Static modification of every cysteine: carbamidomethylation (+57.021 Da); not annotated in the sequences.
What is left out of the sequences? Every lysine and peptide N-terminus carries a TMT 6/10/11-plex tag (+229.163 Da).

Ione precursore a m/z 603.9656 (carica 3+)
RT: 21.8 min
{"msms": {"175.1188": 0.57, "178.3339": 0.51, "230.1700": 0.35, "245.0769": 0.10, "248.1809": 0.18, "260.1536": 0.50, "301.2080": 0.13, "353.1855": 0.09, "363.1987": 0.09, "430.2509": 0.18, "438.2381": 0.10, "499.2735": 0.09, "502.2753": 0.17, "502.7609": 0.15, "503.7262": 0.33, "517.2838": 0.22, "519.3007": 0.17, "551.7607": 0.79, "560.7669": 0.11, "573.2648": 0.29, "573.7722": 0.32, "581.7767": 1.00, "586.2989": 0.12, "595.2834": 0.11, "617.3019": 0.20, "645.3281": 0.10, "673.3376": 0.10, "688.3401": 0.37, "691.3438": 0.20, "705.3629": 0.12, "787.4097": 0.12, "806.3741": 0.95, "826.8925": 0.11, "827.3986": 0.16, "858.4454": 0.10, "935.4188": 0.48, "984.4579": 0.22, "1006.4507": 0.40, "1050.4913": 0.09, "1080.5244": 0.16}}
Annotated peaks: {"175.1188": "y1", "230.1700": "cleaved tag", "245.0769": "internal-DE", "260.1536": "y4^2", "301.2080": "b1", "353.1855": "y6^2", "430.2509": "b2", "438.2381": "y8^2", "499.2735": "b3-H2O", "502.2753": "y4-NH3", "502.7609": "y9^2", "517.2838": "b3", "519.3007": "y4", "551.7607": "y10-NH3^2", "586.2989": "b4-H2O", "617.3019": "y5-NH3", "673.3376": "b5-H2O", "688.3401": "y6-NH3", "691.3438": "b5", "705.3629": "y6", "787.4097": "y7-NH3", "806.3741": "b6", "858.4454": "y8-NH3", "935.4188": "b7", "1006.4507": "b8"}
ID: AESSSDEAVADTSRR, 99%
Precursor mass error: +2.6 ppm
Explained intensity: 64%
Bond coverage: 10 of 14
From protein: Laminin subunit alpha-4 (LAMA4, Q16363)
Taxon: Homo sapiens
Precursor neutral mass: 1808.875 Da

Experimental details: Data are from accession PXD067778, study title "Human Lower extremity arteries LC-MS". The specimen is from Homo sapiens. Recorded for this sample: material: lower extremity artery. The protease here was trypsin. The measurements used TripleTOF 5600 as the mass spectrometer and HCD for fragmentation.